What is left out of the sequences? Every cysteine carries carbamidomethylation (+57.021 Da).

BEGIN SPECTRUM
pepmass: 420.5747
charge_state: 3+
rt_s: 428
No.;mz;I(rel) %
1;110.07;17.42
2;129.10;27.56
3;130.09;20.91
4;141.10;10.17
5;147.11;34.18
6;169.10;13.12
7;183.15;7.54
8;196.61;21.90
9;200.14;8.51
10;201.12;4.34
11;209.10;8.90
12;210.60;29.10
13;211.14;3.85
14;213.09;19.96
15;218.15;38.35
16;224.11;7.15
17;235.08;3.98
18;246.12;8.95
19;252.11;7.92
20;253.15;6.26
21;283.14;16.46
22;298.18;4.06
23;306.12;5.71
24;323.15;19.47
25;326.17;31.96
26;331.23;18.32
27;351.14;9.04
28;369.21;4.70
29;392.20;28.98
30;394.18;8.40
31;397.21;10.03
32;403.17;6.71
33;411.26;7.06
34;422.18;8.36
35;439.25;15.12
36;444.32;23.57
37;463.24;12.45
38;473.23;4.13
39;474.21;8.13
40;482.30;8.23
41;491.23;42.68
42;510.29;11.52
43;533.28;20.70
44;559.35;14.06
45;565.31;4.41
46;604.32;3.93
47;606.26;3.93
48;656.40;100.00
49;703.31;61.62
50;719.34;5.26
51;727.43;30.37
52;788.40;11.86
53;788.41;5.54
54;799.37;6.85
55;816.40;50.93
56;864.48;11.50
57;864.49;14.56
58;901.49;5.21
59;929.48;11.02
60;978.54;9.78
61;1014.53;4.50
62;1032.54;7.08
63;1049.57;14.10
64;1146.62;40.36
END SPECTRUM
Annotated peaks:
y1: 147.11
y2: 218.15
y3: 331.23
y4: 444.32
y5: 559.35
y6: 656.40
y7: 727.43
y8: 864.49
y9: 978.54
y10: 1049.57
y11: 1146.62
b2: 211.14
b5: 533.28
b6: 604.32
b8: 816.40
b9: 929.48
y1-H2O: 129.10
y1-NH3: 130.09
y2-H2O: 200.14
y2-NH3: 201.12
y10-NH3: 1032.54
b8-NH3: 799.37
a2: 183.15
a8: 788.40
a9: 901.49
int(PA-CO): 141.10
int(PA): 169.10
int(HA): 209.10
int(PD): 213.09
int(NH-CO): 224.11
int(NH): 252.11
int(PAN): 283.14
int(ANH): 323.15
int(PDI): 326.17
int(ANHA): 394.18
int(APDI): 397.21
int(PDIL): 439.25
int(PANHA): 491.23
int(PDILA): 510.29
imm. H: 110.07
Putative IDs:
1) LPANHAPDILAK, 99%
Formula: C57H94N16O16 | Monoisotopic mass: 1258.7034 Da | Intensity explained: 74% | Cleavages seen: 11 of 11 | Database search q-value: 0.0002 | Measured neutral mass: 1258.702 Da

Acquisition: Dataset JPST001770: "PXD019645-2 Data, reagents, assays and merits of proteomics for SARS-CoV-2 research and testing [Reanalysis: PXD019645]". Protease: trypsin. Acquired on Orbitrap Fusion Lumos.